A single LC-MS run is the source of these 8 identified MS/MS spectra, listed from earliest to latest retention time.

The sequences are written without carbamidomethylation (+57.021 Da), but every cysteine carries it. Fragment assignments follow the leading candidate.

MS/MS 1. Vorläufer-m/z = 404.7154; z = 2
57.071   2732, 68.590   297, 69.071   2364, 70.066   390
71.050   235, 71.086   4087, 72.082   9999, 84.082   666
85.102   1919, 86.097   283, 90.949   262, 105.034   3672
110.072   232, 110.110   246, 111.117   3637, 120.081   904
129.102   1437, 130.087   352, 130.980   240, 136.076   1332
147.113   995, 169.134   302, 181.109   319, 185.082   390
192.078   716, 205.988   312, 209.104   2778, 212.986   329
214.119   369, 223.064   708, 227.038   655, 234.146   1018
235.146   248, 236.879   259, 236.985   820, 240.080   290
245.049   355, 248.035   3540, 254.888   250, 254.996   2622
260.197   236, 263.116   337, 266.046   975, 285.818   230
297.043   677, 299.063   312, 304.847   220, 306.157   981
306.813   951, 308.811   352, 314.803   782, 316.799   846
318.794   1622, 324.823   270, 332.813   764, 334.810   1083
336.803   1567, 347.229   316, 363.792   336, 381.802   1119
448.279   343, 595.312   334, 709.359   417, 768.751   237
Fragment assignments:
72.082: immonium V
84.082: immonium K-NH3
86.097: immonium L/I
129.102: y1-H2O
130.087: y1-NH3
147.113: y1
214.119: b2
234.146: y2
347.229: y3
448.279: y4
595.312: y5
709.359: y6
Best match: VNM(ox)TLSK
P(correct): 99%
Not ruled out: none

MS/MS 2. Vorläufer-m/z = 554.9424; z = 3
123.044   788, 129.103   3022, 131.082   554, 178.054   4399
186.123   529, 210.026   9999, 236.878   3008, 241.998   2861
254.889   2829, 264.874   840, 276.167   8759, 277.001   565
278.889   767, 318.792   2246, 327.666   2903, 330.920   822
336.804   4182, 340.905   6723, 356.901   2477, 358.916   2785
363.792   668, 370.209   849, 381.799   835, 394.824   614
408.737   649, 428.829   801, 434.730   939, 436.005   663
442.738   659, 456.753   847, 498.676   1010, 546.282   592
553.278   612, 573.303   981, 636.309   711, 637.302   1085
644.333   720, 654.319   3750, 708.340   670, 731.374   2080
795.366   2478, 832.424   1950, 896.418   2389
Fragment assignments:
131.082: a2
276.167: y2
327.666: b6++
370.209: b4-H2O
434.730: b8++
573.303: y5-CH4SO
636.309: b6-H2O
637.302: y5
654.319: b6
708.340: y6
731.374: y7-CH4SO
795.366: y7
832.424: y8-CH4SO
896.418: y8
Best match: TGKTEHLTSAM(ox)VDTR
P(correct): 90%
Not ruled out: none

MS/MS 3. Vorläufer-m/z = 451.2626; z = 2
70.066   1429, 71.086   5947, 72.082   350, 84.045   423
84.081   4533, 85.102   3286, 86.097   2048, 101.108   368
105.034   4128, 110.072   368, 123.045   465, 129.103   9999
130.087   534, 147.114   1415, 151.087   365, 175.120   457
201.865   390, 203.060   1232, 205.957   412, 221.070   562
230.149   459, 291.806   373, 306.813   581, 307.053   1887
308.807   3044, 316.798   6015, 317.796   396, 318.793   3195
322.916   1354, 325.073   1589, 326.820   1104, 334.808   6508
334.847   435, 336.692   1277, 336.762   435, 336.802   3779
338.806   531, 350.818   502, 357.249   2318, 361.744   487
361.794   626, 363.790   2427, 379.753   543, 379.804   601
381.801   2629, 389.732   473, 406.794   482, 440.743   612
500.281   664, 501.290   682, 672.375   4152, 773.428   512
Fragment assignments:
70.066: immonium P
84.081: immonium K-NH3
86.097: immonium L/I
101.108: a1
129.103: y1-H2O
130.087: y1-NH3
147.114: y1
230.149: b2
336.692: y6++
357.249: y3
672.375: y6
773.428: y7
Best match: KTPSMPLK
P(correct): 95%
Not ruled out: none

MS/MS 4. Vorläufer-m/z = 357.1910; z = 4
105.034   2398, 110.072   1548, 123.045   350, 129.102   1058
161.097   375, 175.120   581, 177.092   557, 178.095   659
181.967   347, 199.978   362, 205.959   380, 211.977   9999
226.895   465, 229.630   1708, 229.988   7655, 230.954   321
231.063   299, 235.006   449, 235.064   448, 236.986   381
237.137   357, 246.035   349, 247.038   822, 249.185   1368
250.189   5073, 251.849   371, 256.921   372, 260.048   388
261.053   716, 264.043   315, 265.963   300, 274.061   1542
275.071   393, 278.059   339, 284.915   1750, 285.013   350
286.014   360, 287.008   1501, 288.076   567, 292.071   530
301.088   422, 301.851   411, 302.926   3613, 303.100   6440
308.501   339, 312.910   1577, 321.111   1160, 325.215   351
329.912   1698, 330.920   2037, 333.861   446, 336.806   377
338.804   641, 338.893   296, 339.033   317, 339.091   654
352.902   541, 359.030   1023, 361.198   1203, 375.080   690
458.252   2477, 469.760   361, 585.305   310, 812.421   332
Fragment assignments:
110.072: immonium H
175.120: y1
229.630: y3++
361.198: y2
458.252: y3
585.305: y9++
Best match: KGATMKDVHPWR
P(correct): 90%
Not ruled out: none

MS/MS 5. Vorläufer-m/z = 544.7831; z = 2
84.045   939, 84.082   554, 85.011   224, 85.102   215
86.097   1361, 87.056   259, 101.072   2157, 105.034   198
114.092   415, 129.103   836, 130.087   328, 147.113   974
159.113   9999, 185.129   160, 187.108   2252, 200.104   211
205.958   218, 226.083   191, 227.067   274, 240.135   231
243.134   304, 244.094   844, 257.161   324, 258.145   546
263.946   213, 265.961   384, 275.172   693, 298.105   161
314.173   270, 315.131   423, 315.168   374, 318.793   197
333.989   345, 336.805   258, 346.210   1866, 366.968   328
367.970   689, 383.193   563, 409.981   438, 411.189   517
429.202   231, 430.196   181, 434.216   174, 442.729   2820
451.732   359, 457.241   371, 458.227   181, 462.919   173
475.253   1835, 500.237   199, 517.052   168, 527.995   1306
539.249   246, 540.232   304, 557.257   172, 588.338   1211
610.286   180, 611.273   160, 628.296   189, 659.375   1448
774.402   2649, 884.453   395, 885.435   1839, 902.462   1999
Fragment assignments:
84.045: immonium E-H2O
84.082: immonium K-NH3
86.097: immonium L/I
101.072: immonium Q
129.103: y1-H2O
130.087: y1-NH3
147.113: y1
159.113: a2
185.129: internal AL
187.108: b2
200.104: internal AQ
243.134: internal LE
244.094: internal QD
257.161: y2-H2O
258.145: y2-NH3
275.172: y2
314.173: internal ALE
315.131: internal QDA
315.168: b3
346.210: y3
429.202: internal DALE
430.196: b4
442.729: y8-H2O++
451.732: y8++
457.241: y4-H2O
458.227: y4-NH3
475.253: y4
588.338: y5
659.375: y6
774.402: y7
884.453: y8-H2O
885.435: y8-NH3
902.462: y8
Best match: SVQDALEAQK
P(correct): 99%
Not ruled out: none

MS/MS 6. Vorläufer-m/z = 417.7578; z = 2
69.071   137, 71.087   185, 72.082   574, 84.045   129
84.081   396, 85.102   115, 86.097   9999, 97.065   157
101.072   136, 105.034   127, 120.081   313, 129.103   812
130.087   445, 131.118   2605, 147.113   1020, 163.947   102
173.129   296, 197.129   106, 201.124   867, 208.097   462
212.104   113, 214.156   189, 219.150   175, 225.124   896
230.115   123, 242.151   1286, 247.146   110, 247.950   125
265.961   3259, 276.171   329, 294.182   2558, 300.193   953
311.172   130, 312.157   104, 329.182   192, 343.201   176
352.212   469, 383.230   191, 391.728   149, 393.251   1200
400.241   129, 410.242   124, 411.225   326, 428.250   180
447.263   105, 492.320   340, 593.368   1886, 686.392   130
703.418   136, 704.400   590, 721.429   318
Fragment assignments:
72.082: immonium V
84.045: immonium Q-NH3
84.081: immonium K-NH3
86.097: immonium L/I
101.072: immonium Q
120.081: immonium F
129.103: y1-H2O
130.087: y1-NH3
147.113: y1
173.129: internal TV-CO
201.124: internal TV
212.104: internal QT-H2O
214.156: a2
219.150: internal VF-CO
225.124: b2-NH3
230.115: internal QT
242.151: b2
247.146: internal VF
276.171: y2-H2O
294.182: y2
300.193: internal TVV
311.172: internal QTV-H2O
329.182: internal QTV
343.201: b3
352.212: y6-H2O++
393.251: y3
428.250: internal QTVV
447.263: internal TVVF
492.320: y4
593.368: y5
703.418: y6-H2O
704.400: y6-NH3
721.429: y6
Best match: LQTVVFK
P(correct): 99%
Not ruled out: none

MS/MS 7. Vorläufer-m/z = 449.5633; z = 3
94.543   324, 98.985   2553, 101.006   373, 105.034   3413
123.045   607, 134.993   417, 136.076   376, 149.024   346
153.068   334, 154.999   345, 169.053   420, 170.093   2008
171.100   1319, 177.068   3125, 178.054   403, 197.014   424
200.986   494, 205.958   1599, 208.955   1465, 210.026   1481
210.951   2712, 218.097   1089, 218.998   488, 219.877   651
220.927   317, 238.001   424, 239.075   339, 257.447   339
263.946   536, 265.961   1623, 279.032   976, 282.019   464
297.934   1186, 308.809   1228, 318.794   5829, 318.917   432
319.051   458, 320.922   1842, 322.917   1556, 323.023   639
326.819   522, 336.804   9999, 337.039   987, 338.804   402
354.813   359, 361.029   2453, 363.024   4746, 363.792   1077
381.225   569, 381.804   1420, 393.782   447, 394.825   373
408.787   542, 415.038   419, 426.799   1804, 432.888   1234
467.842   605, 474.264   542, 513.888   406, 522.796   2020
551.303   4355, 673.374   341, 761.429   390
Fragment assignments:
136.076: immonium Y
218.097: a2
381.225: y6++
474.264: y7++
522.796: y8++
551.303: y9++
673.374: y5-NH3
Best match: NMGPWAYVRPR
P(correct): 90%
Not ruled out: none

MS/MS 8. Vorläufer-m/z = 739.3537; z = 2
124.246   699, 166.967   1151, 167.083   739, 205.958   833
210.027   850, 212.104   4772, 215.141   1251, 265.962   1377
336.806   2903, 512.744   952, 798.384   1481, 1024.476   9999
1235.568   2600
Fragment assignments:
212.104: internal PN
215.141: a2
512.744: y8++
798.384: y6
1024.476: y8
1235.568: y10
Best match: EIPNPEYTVMER
P(correct): 90%
Not ruled out: none

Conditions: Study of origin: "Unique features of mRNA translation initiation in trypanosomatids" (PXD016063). Species in the dataset: Leishmania tarentolae and Trypanosoma cruzi strain CL Brener. Digestion of the proteins employed trypsin. Data were collected on Q Exactive.